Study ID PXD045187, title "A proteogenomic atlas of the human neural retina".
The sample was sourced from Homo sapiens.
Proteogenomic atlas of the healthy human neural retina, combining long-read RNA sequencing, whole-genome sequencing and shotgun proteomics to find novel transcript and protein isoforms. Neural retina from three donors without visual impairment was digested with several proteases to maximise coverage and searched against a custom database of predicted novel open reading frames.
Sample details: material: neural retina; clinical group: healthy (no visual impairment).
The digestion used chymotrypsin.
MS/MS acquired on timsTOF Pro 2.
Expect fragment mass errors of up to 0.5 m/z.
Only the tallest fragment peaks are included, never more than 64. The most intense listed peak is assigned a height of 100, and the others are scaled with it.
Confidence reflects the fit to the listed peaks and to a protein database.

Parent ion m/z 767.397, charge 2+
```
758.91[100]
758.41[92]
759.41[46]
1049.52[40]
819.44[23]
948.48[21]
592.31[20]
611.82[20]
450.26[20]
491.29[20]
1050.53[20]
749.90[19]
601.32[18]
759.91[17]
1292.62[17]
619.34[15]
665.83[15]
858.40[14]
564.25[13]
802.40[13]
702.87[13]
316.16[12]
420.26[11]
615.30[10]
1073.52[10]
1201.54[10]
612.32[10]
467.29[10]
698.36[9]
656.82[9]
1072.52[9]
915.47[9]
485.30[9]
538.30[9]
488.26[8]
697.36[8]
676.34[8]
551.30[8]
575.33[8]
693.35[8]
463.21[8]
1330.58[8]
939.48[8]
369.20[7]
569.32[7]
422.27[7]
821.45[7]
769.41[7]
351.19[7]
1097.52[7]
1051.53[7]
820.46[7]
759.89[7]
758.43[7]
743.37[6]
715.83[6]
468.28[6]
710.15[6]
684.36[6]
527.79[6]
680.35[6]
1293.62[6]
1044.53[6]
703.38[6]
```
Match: QIGSVTESIQAC(+57.02)KL
Confidence in the match: about even, 50%
Lower-ranked matches: QIGSVTESLQAC(+57.02)KL - about even, 50%
These differ only by I and L, which have the same mass.
Neutral mass: 1532.779 Da
What each peak is under the best match: b4-NH3 (369.20) | y3 (420.26) | b5-H2O (467.29) | b5 (485.30) | y4 (491.29) | b6-NH3 (569.32) | y5-H2O (601.32) | y5 (619.34) | b7-H2O (697.36) | b7-NH3 (698.36) | y13²⁺ (703.38) | parent-H2O²⁺ (758.41) | b8 (802.40) | y7 (819.44) | y7 13C (820.46) | b9 (915.47) | y8 (948.48) | y9 (1049.52) | y9 13C (1050.53) | b11-NH3 (1097.52) | y12 (1292.62) | y12 13C (1293.62)